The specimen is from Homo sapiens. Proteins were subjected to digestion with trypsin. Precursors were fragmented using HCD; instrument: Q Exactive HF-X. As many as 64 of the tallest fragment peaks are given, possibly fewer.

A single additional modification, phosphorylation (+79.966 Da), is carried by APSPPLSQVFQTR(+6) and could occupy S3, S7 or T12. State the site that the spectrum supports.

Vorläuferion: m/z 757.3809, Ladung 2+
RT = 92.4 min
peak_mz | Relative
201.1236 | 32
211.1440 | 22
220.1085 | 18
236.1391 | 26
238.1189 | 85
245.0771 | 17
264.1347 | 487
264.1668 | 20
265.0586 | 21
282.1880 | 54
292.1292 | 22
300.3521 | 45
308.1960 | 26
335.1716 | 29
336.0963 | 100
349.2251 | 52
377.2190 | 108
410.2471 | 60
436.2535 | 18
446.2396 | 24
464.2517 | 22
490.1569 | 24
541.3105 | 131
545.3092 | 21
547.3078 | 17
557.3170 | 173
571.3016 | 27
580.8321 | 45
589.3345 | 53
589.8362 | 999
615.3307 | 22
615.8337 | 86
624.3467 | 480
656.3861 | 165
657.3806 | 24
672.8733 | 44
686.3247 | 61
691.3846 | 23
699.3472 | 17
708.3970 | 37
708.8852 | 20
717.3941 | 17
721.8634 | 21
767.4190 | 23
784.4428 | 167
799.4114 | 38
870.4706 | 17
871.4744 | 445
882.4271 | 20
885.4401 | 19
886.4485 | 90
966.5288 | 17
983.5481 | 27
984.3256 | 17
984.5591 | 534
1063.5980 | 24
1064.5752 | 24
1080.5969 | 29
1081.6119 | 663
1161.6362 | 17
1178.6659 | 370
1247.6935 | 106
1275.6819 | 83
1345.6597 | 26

APS(ph)PPLSQVFQTR(+6), with S3 as the site. The evidence from y(10)++ at 589.8362, y(8) at 984.5591 and y(9) at 1081.6119 fits S3 and not S7. A modification at S3 accounts for y(10)++ at 589.8362, y(8) at 984.5591 and y(9) at 1081.6119, whereas one at T12 does not.

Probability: 99%
Labelled peaks:
282.19,y(2)
410.25,y(3)
557.32,y(4)
656.39,y(5)
784.44,y(6)
871.47,y(7)
984.56,y(8)
1081.61,y(9)
541.31,y(9)++
1178.67,y(10)
589.84,y(10)++
1345.66,y(11)
721.86,y(12)++
336.10,b(3)
767.42,y(6)-NH3
1063.60,y(9)-H2O
1161.64,y(10)-NH3
580.83,y(10)-H2O++
1247.69,y(11)-H3PO4
624.35,y(11)-H3PO4++
672.87,y(12)-H3PO4++
238.12,b(3)-H3PO4
335.17,b(4)-H3PO4
545.31,b(6)-H3PO4
708.40,parent-H3PO4++
201.12,LS internal
211.14,PL internal
265.06,PS(ph) internal
308.20,PPL internal